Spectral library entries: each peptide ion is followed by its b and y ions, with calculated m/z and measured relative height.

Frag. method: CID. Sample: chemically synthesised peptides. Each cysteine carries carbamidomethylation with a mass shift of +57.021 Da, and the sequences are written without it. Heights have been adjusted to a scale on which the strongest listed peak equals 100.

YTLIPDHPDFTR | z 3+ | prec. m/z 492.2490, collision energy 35
-----
175.119; I=0.57 = y(1)
212.121; I=0.02 = y(3)^2
265.118; I=13.50 = b(2)
276.167; I=0.17 = y(2)
318.161; I=2.60 = y(5)^2
378.202; I=7.39 = b(3)
386.690; I=10.53 = y(6)^2
420.716; I=0.43 = b(7)^2
423.235; I=2.58 = y(3)
444.204; I=1.78 = y(7)^2
469.243; I=0.10 = b(8)^2
492.730; I=1.06 = y(8)^2
526.756; I=0.07 = b(9)^2
538.262; I=0.87 = y(4)
549.272; I=16.71 = y(9)^2
588.339; I=0.12 = b(5)
600.290; I=0.99 = b(10)^2
605.814; I=100.00 = y(10)^2
635.315; I=14.05 = y(5)
656.338; I=12.45 = y(11)^2
703.366; I=0.14 = b(6)
772.374; I=1.70 = y(6)
840.425; I=0.24 = b(7)
887.401; I=0.35 = y(7)
937.478; I=0.01 = b(8)
984.453; I=2.39 = y(8)
-----

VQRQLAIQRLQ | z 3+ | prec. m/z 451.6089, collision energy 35
-----
147.076; I=5.42 = y(1)
192.621; I=0.12 = b(3)^2
228.134; I=5.69 = b(2)
256.651; I=1.63 = b(4)^2
260.160; I=4.96 = y(2)
272.664; I=7.15 = y(4)^2
313.193; I=12.92 = b(5)^2
329.206; I=43.38 = y(5)^2
348.711; I=55.08 = b(6)^2
364.724; I=5.53 = y(6)^2
384.235; I=5.20 = b(3)
405.253; I=28.32 = b(7)^2
416.262; I=22.24 = y(3)
421.266; I=1.96 = y(7)^2
469.283; I=9.75 = b(8)^2
485.296; I=0.75 = y(8)^2
512.294; I=6.46 = b(4)
544.320; I=100.00 = y(4)
547.333; I=14.40 = b(9)^2
563.346; I=30.74 = y(9)^2
603.875; I=63.57 = b(10)^2
625.378; I=10.45 = b(5)
627.375; I=16.63 = y(10)^2
657.404; I=74.46 = y(5)
696.415; I=38.48 = b(6)
728.441; I=17.81 = y(6)
809.499; I=4.53 = b(7)
841.525; I=0.44 = y(7)
937.558; I=0.03 = b(8)
969.584; I=0.03 = y(8)
-----

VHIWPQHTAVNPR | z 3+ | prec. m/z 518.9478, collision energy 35
-----
175.119; I=0.97 = y(1)
237.135; I=34.59 = b(2)
243.145; I=0.21 = y(4)^2
268.653; I=0.04 = b(4)^2
272.172; I=2.09 = y(2)
317.179; I=0.52 = b(5)^2
329.188; I=0.35 = y(6)^2
350.219; I=20.63 = b(3)
381.208; I=1.13 = b(6)^2
386.215; I=2.16 = y(3)
397.717; I=5.80 = y(7)^2
449.738; I=6.66 = b(7)^2
461.746; I=3.49 = y(8)^2
485.283; I=5.00 = y(4)
500.262; I=14.51 = b(8)^2
510.273; I=40.67 = y(9)^2
535.780; I=1.88 = b(9)^2
536.298; I=5.92 = b(4)
556.320; I=10.96 = y(5)
585.314; I=2.65 = b(10)^2
603.312; I=29.22 = y(10)^2
633.351; I=0.77 = b(5)
642.336; I=2.45 = b(11)^2
657.368; I=14.37 = y(6)
659.854; I=100.00 = y(11)^2
728.384; I=1.80 = y(12)^2
761.409; I=5.26 = b(6)
794.427; I=4.10 = y(7)
898.468; I=0.34 = b(7)
922.485; I=0.59 = y(8)
1019.538; I=4.70 = y(9)
1169.621; I=0.02 = b(10)
1205.617; I=0.03 = y(10)
-----

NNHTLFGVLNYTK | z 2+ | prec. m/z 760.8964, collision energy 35
-----
229.093; I=0.79 = b(2)
248.160; I=3.05 = y(2)
366.152; I=4.32 = b(3)
369.213; I=0.58 = y(6)^2
392.690; I=1.24 = b(7)^2
411.224; I=5.83 = y(3)
442.225; I=0.86 = b(8)^2
467.200; I=13.40 = b(4)
471.258; I=0.48 = y(8)^2
525.267; I=17.02 = y(4)
555.788; I=1.07 = b(10)^2
578.324; I=0.21 = y(10)^2
580.284; I=14.25 = b(5)
638.351; I=86.67 = y(5)
646.854; I=100.00 = y(11)^2
687.844; I=10.13 = b(12)^2
703.875; I=13.83 = y(12)^2
727.352; I=24.38 = b(6)
737.419; I=7.70 = y(6)
784.374; I=4.11 = b(7)
794.441; I=44.07 = y(7)
883.442; I=21.92 = b(8)
941.509; I=65.23 = y(8)
996.526; I=16.30 = b(9)
1054.593; I=52.20 = y(9)
1110.569; I=6.92 = b(10)
1155.641; I=55.47 = y(10)
1273.632; I=8.03 = b(11)
1292.700; I=14.04 = y(11)
1374.680; I=5.41 = b(12)
1406.743; I=0.14 = y(12)
-----

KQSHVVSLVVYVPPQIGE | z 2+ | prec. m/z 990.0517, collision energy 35
-----
318.166; I=0.42 = y(3)
344.193; I=0.15 = b(3)
446.225; I=0.34 = y(4)
481.252; I=0.46 = b(4)
539.324; I=0.16 = b(10)^2
543.277; I=3.30 = y(5)
580.320; I=1.33 = b(5)
620.856; I=0.27 = b(11)^2
640.330; I=100.00 = y(6)
670.390; I=0.60 = b(12)^2
679.389; I=3.12 = b(6)
739.398; I=10.41 = y(7)
766.421; I=1.03 = b(7)
767.443; I=0.88 = b(14)^2
818.459; I=2.12 = y(15)^2
879.505; I=5.12 = b(8)
902.462; I=5.30 = y(8)
926.004; I=1.50 = y(17)^2
978.573; I=6.17 = b(9)
1001.530; I=0.78 = y(9)
1077.641; I=8.37 = b(10)
1100.599; I=1.21 = y(10)
1213.683; I=1.81 = y(11)
1240.705; I=6.79 = b(11)
1300.715; I=1.86 = y(12)
1339.773; I=43.92 = b(12)
1399.783; I=0.38 = y(13)
1436.826; I=0.51 = b(13)
1498.852; I=0.11 = y(14)
1533.879; I=0.14 = b(14)
1635.911; I=0.59 = y(15)
-----

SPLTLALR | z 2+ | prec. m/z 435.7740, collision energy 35
-----
175.119; I=8.09 = y(1)
185.092; I=18.95 = b(2)
236.666; I=0.84 = y(4)^2
287.190; I=1.03 = y(5)^2
288.203; I=16.21 = y(2)
298.176; I=29.30 = b(3)
343.732; I=19.92 = y(6)^2
359.240; I=50.83 = y(3)
392.258; I=51.86 = y(7)^2
399.224; I=29.86 = b(4)
472.324; I=73.10 = y(4)
512.308; I=12.46 = b(5)
573.372; I=100.00 = y(5)
583.345; I=9.45 = b(6)
686.456; I=58.11 = y(6)
696.429; I=4.97 = b(7)
783.509; I=1.46 = y(7)
-----

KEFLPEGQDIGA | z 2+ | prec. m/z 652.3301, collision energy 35
-----
258.145; I=6.72 = b(2)
260.160; I=2.03 = y(3)
375.187; I=3.74 = y(4)
405.213; I=10.47 = b(3)
465.240; I=0.39 = b(8)^2
503.246; I=1.07 = y(5)
518.297; I=100.00 = b(4)
522.753; I=10.13 = b(9)^2
560.267; I=6.33 = y(6)
579.295; I=20.85 = b(10)^2
607.806; I=19.38 = b(11)^2
615.350; I=2.52 = b(5)
689.310; I=2.74 = y(7)
744.393; I=9.94 = b(6)
786.363; I=82.76 = y(8)
801.414; I=2.03 = b(7)
899.447; I=6.96 = y(9)
929.473; I=5.84 = b(8)
1044.500; I=6.05 = b(9)
1046.515; I=4.00 = y(10)
1157.584; I=9.64 = b(10)
-----

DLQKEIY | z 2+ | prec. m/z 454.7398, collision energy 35
-----
182.081; I=43.04 = y(1)
229.118; I=12.02 = b(2)
243.140; I=0.20 = b(4)^2
295.165; I=4.09 = y(2)
307.661; I=0.28 = b(5)^2
340.684; I=3.80 = y(5)^2
357.177; I=4.24 = b(3)
364.203; I=3.93 = b(6)^2
397.226; I=2.21 = y(6)^2
424.208; I=1.06 = y(3)
485.272; I=1.15 = b(4)
552.303; I=14.55 = y(4)
614.314; I=7.98 = b(5)
680.361; I=36.67 = y(5)
727.398; I=100.00 = b(6)
-----